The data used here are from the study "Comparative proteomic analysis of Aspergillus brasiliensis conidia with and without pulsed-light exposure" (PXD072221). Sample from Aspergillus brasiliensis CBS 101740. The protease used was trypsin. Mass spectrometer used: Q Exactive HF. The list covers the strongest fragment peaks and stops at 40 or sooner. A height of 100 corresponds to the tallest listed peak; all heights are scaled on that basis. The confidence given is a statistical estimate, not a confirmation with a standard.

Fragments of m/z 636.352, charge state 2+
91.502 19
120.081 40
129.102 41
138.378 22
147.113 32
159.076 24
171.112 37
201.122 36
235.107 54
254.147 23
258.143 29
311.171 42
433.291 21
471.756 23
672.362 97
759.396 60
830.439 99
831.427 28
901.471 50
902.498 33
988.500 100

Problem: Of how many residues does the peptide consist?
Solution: Residue count: 13.

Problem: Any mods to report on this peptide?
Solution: No modification to report.

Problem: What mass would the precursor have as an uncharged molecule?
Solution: (m/z − 1.00728) × 2 = 1270.689 Da.

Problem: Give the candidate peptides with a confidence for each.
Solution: LGISAASPSNQVK (prob. 99%)

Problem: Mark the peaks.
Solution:
| m/z | ion |
|---|---|
| 129.102 | y1-H2O |
| 147.113 | y1 |
| 159.076 | int(SA) |
| 171.112 | b2 |
| 201.122 | int(IS) |
| 258.143 | int(GIS) |
| 672.362 | y6 |
| 759.396 | y7 |
| 830.439 | y8 |
| 901.471 | y9 |
| 988.500 | y10 |